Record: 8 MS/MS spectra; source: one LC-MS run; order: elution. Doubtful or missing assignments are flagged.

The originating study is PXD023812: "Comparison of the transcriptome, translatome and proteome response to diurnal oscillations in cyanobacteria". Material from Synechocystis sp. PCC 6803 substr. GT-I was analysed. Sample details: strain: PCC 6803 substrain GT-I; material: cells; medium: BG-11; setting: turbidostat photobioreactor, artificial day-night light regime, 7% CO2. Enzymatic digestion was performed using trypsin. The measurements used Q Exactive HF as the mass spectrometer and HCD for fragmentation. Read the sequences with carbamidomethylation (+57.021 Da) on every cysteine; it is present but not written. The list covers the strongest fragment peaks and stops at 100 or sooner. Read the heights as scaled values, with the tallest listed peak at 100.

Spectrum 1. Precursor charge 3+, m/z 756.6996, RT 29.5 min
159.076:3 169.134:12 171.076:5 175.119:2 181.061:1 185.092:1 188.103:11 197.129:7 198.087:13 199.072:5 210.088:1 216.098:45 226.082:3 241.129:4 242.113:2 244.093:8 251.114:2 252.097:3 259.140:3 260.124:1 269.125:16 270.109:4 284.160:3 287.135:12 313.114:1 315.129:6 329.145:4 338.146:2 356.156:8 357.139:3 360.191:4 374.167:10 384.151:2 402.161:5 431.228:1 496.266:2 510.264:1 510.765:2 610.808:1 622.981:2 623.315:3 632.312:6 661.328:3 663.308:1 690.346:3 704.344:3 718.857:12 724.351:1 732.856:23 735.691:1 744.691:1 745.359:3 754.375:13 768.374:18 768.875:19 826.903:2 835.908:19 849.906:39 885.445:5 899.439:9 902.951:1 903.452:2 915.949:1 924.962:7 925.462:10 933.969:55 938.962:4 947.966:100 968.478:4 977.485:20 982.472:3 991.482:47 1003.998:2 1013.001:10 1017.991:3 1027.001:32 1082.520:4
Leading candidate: not identified
Observed mass: 2267.077 Da

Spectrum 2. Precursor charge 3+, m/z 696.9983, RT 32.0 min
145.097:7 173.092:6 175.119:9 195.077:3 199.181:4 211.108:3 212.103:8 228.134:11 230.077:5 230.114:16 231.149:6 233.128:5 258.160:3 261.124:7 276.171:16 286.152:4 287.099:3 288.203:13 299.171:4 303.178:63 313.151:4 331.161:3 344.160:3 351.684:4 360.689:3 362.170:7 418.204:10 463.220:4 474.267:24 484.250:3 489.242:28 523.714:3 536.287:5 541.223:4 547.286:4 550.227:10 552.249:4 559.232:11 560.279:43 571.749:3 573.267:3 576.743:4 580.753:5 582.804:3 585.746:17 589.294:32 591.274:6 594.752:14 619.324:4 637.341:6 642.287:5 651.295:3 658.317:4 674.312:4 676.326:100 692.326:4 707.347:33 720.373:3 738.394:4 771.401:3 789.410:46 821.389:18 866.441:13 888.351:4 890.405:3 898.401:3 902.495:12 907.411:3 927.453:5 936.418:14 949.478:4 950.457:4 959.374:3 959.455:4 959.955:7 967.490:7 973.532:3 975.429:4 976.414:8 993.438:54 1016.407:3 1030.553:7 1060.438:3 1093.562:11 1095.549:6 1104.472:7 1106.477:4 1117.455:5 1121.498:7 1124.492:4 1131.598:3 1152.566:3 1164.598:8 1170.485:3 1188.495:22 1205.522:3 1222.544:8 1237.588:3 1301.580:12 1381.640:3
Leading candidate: ATGTM(ox)GEHSATGALLSNGEIR 90%
Molecular formula: C84H141N27O33S | Observed mass: 2087.973 Da
Ion assignments: y4 = 474.267, b13 = 1188.495, b13-H2O++ = 585.746, b3 = 230.114, b13++ = 594.752, y2 = 288.203, b14 = 1301.580, b12++ = 559.232, b12-H2O++ = 550.227, y1 = 175.119, b3-H2O = 212.103, a2 = 145.097, b2 = 173.092, b12 = 1117.455, b14-H2O++ = 642.287, b13-CH4SO = 1124.492, b4-H2O = 313.151, y6-NH3 = 658.317, b9 = 888.351, b14-CH4SO = 1237.588, y7-NH3 = 771.401, b11 = 1060.438, b14++ = 651.295, b4 = 331.161, b13-H2O = 1170.485

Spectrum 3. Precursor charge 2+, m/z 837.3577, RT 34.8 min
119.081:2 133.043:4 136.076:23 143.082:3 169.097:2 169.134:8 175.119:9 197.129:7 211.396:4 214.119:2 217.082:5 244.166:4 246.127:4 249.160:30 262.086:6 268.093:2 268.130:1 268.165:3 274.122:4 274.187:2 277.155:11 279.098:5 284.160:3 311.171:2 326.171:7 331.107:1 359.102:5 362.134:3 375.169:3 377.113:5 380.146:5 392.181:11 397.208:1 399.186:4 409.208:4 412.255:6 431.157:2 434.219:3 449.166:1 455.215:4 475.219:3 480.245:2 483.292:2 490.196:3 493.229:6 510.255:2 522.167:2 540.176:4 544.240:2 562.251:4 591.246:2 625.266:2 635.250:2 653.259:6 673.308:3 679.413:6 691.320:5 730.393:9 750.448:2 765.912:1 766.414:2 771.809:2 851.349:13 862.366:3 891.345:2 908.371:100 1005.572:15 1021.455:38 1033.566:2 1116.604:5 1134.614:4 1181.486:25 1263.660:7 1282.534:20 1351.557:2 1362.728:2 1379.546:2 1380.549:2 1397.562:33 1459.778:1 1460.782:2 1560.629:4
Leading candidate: IYDTCIGCT(fo)QCVR 90%
Molecular formula: C67H108N20O24S3 | Observed mass: 1672.701 Da
Ion assignments: y7 = 908.371, y8 = 1021.455, y11 = 1397.562, a2 = 249.160, y9 = 1181.486, imm(Y) = 136.076, y10 = 1282.534, y6 = 851.349, b2 = 277.155, b3 = 392.181, y1 = 175.119, internal TC = 262.086, b5 = 653.259, b4 = 493.229, internal DT = 217.082, y5 = 691.320, internal DTC = 377.113, internal YD = 279.098, internal YDT = 380.146, internal DTC-H2O = 359.102, internal CI-CO = 246.127, y12 = 1560.629, imm(C(cam)) = 133.043, internal CI = 274.122, internal YDTC = 540.176, b4-H2O = 475.219, y3 = 434.219, internal YDT-H2O = 362.134, internal DTCI = 490.196, internal TCI = 375.169, y5-H2O = 673.308, b5-H2O = 635.250, y2 = 274.187, y9++ = 591.246, y7-NH3 = 891.345, a5 = 625.266, y11-H2O M+1 = 1380.549, y12-H2O++ = 771.809, y11-H2O = 1379.546

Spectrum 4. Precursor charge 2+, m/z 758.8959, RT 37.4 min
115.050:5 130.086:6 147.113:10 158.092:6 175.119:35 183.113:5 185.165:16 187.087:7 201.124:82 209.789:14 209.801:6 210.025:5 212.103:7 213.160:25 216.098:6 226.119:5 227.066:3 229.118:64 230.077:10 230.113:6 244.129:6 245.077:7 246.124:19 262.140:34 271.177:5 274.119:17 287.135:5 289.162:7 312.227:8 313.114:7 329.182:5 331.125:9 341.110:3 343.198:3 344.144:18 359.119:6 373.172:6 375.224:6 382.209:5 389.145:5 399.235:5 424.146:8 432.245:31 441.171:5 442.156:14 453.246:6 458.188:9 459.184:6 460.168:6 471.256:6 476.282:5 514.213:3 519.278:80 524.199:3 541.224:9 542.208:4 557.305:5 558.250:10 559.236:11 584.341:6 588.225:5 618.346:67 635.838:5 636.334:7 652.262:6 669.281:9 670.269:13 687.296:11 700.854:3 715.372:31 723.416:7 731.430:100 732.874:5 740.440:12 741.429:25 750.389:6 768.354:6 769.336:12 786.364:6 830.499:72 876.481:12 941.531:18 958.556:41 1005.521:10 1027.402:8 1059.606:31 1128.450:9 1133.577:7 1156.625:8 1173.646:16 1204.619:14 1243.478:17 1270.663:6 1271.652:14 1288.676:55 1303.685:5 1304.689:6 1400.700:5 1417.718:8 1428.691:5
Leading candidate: VEN(deam)NTQVIVSGIDK 99%
Molecular formula: C64H109N17O25 | Observed mass: 1515.777 Da
Ion assignments: y7 = 731.430, a2 = 201.124, y5 = 519.278, y8 = 830.499, y6 = 618.346, b2 = 229.118, y12 = 1288.676, y9 = 958.556, y2 = 262.140, y10 = 1059.606, y4 = 432.245, internal VI = 213.160, b3 = 344.144, y9-NH3 = 941.531, y11 = 1173.646, internal VI-CO = 185.165, y12-NH3 = 1271.652, b6-NH3 = 670.269, b7-NH3 = 769.336, b5 = 559.236, b6 = 687.296, y1 = 147.113, internal N(deam)N = 230.077, b4 = 458.188, internal N(deam)NT = 331.125, b5-H2O = 541.224, b6-H2O = 669.281, y11-NH3 = 1156.625, internal VIV = 312.227, y13 = 1417.718, internal EN(deam) = 245.077, internal TQ-H2O = 212.103, y12-NH3++ = 636.334, internal N(deam)NT-H2O = 313.114, internal TQ = 230.113, internal EN(deam)NT = 460.168, y1-NH3 = 130.086, internal EN(deam)N = 359.119, b7 = 786.364, internal SGID = 373.172, internal NT = 216.098, internal N(deam)NTQ = 459.184, y3 = 375.224, y2-H2O = 244.129, y12-H2O = 1270.663, parent-NH3++ = 750.389, b7-H2O = 768.354, y12-H2O++ = 635.838, internal TQV = 329.182, y13-NH3 = 1400.700, b5-NH3 = 542.208, y13-NH3++ = 700.854, internal EN(deam)-H2O = 227.066, internal EN(deam)N-H2O = 341.110

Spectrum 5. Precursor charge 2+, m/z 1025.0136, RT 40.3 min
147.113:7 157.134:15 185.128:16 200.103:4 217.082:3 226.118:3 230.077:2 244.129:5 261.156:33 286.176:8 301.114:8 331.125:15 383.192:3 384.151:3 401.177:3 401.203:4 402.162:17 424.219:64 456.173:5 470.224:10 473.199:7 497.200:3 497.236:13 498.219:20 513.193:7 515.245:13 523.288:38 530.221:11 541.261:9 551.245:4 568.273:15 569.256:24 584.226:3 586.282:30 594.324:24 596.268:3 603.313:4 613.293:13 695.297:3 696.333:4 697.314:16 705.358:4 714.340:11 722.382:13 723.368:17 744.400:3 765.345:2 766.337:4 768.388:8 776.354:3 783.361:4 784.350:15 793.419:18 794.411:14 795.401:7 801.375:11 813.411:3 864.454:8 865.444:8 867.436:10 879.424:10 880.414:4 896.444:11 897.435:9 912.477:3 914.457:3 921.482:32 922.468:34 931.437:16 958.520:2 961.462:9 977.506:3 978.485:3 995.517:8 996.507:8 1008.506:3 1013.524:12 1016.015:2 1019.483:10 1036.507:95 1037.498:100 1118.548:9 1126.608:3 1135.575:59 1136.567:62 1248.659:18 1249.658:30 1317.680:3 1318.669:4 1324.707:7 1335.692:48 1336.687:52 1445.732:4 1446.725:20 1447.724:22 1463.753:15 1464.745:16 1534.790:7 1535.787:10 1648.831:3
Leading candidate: ALTDNAQSLVN(deam)GAAQAVYNK 75%; else ALTDNAQSLVNGAAQ(deam)AVYNK 25%
Positional isomers that this scan does not fully resolve.
Observed mass: 2048.013 Da
Ion assignments (first sequence): y10 = 1036.507, y3 = 424.219, y11 = 1135.575, y13 M+1 = 1336.687, y13 = 1335.692, y4 = 523.288, y2 = 261.156, y9 = 921.482, b6 = 586.282, b6-NH3 = 569.256, y5 = 594.324, y14-NH3 M+1 = 1447.724, b5-NH3 = 498.219, y14-NH3 = 1446.725, y12 = 1248.659, y7 = 793.419, internal TDNA = 402.162, y14-H2O++ = 723.368, y14 M+1 = 1464.745, b7-NH3 = 697.314, b2 = 185.128, internal TDN = 331.125, b6-H2O = 568.273, y14 = 1463.753, a2 = 157.134, b8-NH3 = 784.350, y6 = 722.382, b5 = 515.245, b5-H2O = 497.236, b10 = 1013.524, b7 = 714.340, b9-H2O = 896.444, b8 = 801.375, y15 M+1 = 1535.787, y10-NH3 = 1019.483, b9-NH3 = 897.435, y11-NH3 = 1118.548, internal DNA = 301.114, b10-NH3 = 996.507, y8 = 864.454, b3 = 286.176, b10-H2O = 995.517, y15 = 1534.790, y1 = 147.113, y2-NH3 = 244.129, b7-H2O = 696.333, b8-H2O = 783.361, internal AQ = 200.103, b4 = 401.203, y14-H2O = 1445.732, y13-NH3 = 1318.669, y6-NH3 = 705.358, b9 = 914.457, internal TD = 217.082, y16 = 1648.831, b4-H2O = 383.192, y13-H2O = 1317.680, internal NAQS = 401.177, internal DN = 230.077, parent-H2O++ = 1016.015

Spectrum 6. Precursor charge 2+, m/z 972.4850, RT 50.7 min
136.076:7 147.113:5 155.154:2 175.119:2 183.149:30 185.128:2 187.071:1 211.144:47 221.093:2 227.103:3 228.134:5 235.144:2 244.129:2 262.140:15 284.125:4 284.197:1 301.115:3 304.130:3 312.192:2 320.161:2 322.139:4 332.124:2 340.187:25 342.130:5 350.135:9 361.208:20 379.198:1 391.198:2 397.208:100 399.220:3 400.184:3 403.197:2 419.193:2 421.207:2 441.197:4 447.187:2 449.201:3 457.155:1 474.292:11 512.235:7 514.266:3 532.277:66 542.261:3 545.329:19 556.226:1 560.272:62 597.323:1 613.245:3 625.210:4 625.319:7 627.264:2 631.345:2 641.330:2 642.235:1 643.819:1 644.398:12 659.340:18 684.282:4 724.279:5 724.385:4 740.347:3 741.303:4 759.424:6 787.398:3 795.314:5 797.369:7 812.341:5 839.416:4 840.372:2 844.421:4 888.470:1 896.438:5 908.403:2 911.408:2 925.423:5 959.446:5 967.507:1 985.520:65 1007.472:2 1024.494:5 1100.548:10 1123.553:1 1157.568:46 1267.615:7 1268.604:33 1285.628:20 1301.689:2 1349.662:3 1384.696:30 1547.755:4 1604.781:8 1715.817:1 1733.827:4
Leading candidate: (+26)-LAEGYVQGDPEDVAIVDK 85%
Observed mass: 1942.955 Da
Ion assignments: b4 = 397.208, a5 = 532.277, y9 = 985.520, b5 = 560.272, b2 = 211.144, y11 = 1157.568, y12-NH3 = 1268.604, y13 = 1384.696, a2 = 183.149, b3 = 340.187, y12 = 1285.628, y3 = 361.208, y5 = 545.329, b6 = 659.340, y2 = 262.140, y6 = 644.398, y4 = 474.292, y10 = 1100.548, internal EGY = 350.135, y15 = 1604.781, internal PEDVA = 512.235, imm(Y) = 136.076, internal PEDVAI = 625.319, y12-H2O = 1267.615, y7 = 759.424, b9 = 959.446, y1 = 147.113, internal DPE = 342.130, internal VQ = 228.134, y14 = 1547.755, y16 = 1733.827, internal PEDV = 441.197, b8 = 844.421, b5-H2O = 542.261, internal EGYV = 449.201, internal PE = 227.103, internal QGD = 301.115, b7 = 787.398, internal VQGD = 400.184, a3 = 312.192, a6 = 631.345, internal GY = 221.093, b6-H2O = 641.330, internal GYV = 320.161, internal EGY-H2O = 332.124, internal AI = 185.128, internal YVQ = 391.198, y2-H2O = 244.129, y9-H2O = 967.507, y16-H2O = 1715.817, b4-H2O = 379.198, internal VAI = 284.197, y8 = 888.470, internal EG = 187.071, internal DPED = 457.155

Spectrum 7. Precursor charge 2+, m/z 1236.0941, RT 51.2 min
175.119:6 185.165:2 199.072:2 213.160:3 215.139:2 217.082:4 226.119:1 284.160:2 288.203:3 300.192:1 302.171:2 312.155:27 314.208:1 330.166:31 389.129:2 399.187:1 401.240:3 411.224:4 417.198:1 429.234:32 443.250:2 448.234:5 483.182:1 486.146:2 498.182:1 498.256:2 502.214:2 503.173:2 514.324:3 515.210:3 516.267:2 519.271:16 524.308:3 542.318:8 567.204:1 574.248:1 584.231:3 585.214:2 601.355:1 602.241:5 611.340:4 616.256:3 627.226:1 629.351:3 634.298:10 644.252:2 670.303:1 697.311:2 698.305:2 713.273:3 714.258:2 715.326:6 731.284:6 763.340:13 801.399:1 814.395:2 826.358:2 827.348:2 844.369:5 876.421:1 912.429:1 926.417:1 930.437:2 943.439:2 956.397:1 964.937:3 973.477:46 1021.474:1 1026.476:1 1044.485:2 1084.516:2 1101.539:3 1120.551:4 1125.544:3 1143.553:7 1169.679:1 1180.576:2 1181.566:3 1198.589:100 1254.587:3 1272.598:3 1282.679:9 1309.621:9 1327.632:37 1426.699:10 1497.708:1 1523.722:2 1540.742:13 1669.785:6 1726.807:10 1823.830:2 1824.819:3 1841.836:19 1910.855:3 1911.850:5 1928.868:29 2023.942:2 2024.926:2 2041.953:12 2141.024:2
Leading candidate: DTIVLSN(deam)GENVEPQPIEDACLR at M+1 90%
Molecular formula: C103H168N28O40S | Observed mass: 2470.174 Da (M+1 peak)
Ion assignments: y10 = 1198.589, y8 = 973.477, y11 = 1327.632, b4 = 429.234, b3 = 330.166, y17 = 1928.868, b3-H2O = 312.155, y16 = 1841.836, y4 = 519.271, y6 = 763.340, y13 = 1540.742, y18 = 2041.953, y15 = 1726.807, y5 = 634.298, y12 = 1426.699, y11-H2O = 1309.621, b5 = 542.318, b11 = 1143.553, y14 = 1669.785, y1 = 175.119, y3 = 448.234, y17-NH3 = 1911.850, b2 = 217.082, b6-H2O = 611.340, b4-H2O = 411.224, b6 = 629.351, y17-H2O = 1910.855, b11-H2O = 1125.544, y16-NH3 = 1824.819, a4 = 401.240, y17++ = 964.937, b12 = 1272.598, y9 = 1101.539, y10-NH3 = 1181.566, internal IV = 213.160, y2 = 288.203, b5-H2O = 524.308, a5 = 514.324, b12-H2O = 1254.587, y18-NH3 = 2024.926, b10 = 1044.485, a3 = 302.171, internal IV-CO = 185.165, y10-H2O = 1180.576, y19 = 2141.024, internal TI = 215.139, b2-H2O = 199.072, y13-NH3 = 1523.722, y16-H2O = 1823.830, y9-NH3 = 1084.516, b9 = 930.437, y18-H2O = 2023.942, internal SN(deam)GE = 389.129, y7 = 876.421, y18++ = 1021.474, internal PQ = 226.119, b10-H2O = 1026.476, internal VLS = 300.192, b9-H2O = 912.429, b8 = 801.399, internal TIV = 314.208, b14 = 1497.708, a6 = 601.355

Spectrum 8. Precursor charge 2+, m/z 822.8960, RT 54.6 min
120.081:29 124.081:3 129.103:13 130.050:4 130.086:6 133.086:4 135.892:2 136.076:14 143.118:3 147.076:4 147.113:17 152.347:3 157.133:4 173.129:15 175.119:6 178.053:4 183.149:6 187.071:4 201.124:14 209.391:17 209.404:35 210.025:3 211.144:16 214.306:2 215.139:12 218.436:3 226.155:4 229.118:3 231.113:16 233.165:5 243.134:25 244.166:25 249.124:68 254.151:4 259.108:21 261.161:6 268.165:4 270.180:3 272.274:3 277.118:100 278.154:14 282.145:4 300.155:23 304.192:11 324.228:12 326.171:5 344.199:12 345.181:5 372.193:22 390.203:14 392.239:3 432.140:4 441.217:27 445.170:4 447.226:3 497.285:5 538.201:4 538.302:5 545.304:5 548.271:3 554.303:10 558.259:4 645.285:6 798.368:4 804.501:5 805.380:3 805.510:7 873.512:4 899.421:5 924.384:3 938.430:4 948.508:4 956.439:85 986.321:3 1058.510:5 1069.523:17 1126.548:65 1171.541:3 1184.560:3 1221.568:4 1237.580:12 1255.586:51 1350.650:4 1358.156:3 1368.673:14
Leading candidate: EFIEGLGTS(fo)ELYMK 85%
Molecular formula: C74H113N15O25S | Observed mass: 1643.777 Da
Ion assignments: b2 = 277.118, y8 = 956.439, a2 = 249.124, y10 = 1126.548, y11 = 1255.586, imm(F) = 120.081, y3 = 441.217, internal IE = 243.134, internal IEG = 300.155, b3-H2O = 372.193, b2-H2O = 259.108, y9 = 1069.523, y1 = 147.113, y12 = 1368.673, imm(Y) = 136.076, b3 = 390.203, y2 = 278.154, y1-H2O = 129.103, y11-H2O = 1237.580, internal IE-CO = 215.139, y4 = 554.303, internal FI = 261.161, y1-NH3 = 130.086, internal FI-CO = 233.165, y7 = 899.421, internal EG = 187.071, y6 = 798.368, internal IEG-H2O = 282.145, b5-H2O = 558.259, y12-H2O = 1350.650, y8-H2O = 938.430, internal FIEG = 447.226